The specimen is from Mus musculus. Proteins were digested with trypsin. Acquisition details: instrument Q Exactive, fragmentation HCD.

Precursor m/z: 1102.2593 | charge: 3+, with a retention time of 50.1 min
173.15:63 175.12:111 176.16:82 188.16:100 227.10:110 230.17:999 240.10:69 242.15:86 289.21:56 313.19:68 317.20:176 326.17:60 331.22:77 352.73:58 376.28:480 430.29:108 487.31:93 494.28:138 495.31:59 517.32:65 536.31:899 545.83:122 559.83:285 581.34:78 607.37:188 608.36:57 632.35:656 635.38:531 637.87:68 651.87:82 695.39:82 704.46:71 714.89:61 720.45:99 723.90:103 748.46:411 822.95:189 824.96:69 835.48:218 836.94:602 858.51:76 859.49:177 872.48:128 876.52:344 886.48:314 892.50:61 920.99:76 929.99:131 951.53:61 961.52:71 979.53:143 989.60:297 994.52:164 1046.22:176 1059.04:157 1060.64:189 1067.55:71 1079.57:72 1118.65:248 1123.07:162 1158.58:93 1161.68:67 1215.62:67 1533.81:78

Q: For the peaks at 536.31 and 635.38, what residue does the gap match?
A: Difference 99.07, in line with valine (V) (residue mass 99.07).

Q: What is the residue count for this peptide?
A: 24 residues.

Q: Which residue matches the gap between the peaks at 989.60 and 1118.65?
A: The match is glutamate (E): gap 129.05, residue mass 129.04.

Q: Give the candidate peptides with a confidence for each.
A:
- (+229.16)-SLSDK(+229.16)EPSSGPEVSEEQALQLVC(+57.02)K(+229.16), probability 0.99

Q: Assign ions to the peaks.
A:
227.10,internal-EP
230.17,intact tag
242.15,internal-LQ
289.21,a_1
313.19,internal-QAL
317.20,b_1
326.17,internal-PEV
376.28,y_1
430.29,b_2
487.31,internal-K(+229.16)E
495.31,b_5^2
517.32,b_3
536.31,y_2
559.83,b_6^2
608.36,b_7^2
632.35,b_4
635.38,y_3
651.87,b_8^2
695.39,b_9^2
714.89,b_10-H2O^2
723.90,b_10^2
748.46,y_4
836.94,b_12^2
859.49,y_5-NH3
876.52,y_5
886.48,b_13^2
920.99,b_14-H2O^2
929.99,b_14^2
989.60,b_5
994.52,b_15^2
1059.04,b_16^2
1060.64,y_7
1118.65,b_6
1123.07,b_17^2
1158.58,b_18^2
1533.81,y_11

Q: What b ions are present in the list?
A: b1, b2, b3, b4, b5, b6, b7, b8, b9, b10, b12, b13, b14, b15, b16, b17 and b18.

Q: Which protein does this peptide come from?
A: Ubiquitin conjugation factor E4 B (Ube4b, Q9ES00), residues 141 to 164 (other genes whose proteins hold it: 2).